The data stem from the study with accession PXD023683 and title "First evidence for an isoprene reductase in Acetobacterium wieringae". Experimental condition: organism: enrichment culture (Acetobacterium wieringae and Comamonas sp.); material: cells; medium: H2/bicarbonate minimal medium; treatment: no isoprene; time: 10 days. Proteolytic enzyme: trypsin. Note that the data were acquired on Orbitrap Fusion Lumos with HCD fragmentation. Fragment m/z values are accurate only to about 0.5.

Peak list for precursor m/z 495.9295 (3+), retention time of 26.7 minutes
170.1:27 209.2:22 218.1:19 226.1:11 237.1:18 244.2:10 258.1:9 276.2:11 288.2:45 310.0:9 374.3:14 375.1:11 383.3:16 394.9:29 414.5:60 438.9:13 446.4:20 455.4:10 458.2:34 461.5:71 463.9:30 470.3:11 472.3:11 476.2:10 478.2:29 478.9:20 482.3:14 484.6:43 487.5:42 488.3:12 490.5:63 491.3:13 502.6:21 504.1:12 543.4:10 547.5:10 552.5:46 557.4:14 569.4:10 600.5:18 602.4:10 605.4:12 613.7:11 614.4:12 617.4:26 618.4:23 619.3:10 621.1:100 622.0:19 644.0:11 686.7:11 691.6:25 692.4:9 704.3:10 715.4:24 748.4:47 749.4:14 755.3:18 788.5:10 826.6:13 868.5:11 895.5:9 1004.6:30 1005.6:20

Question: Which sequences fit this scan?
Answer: NMHVSEGLKETLK
Confidence: 99%

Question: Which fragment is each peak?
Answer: 621.1 -> y11++, 490.5 -> y4, 414.5 -> y11+++, 552.5 -> y10++, 458.2 -> y12+++, 1004.6 -> y9, 394.9 -> y7++, 1005.6 -> y9 13C, 218.1 -> a2, 755.3 -> b7, 383.3 -> b3, 482.3 -> b4, 491.3 -> y4 13C, 472.3 -> y4-H2O, 868.5 -> b8, 686.7 -> y12++, 569.4 -> b5, 788.5 -> y7

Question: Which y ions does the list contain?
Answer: y4, y7, y9, y10, y11 and y12.

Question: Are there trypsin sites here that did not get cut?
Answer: 1, on the C-terminal side of K9.

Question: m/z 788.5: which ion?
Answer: m/z 788.5 = y7; the last 7 residues (GLKETLK), charge 1+.

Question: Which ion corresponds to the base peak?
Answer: The ion y11++ gives the peak at m/z 621.1; it corresponds to the last 11 residues (HVSEGLKETLK), charge 2+.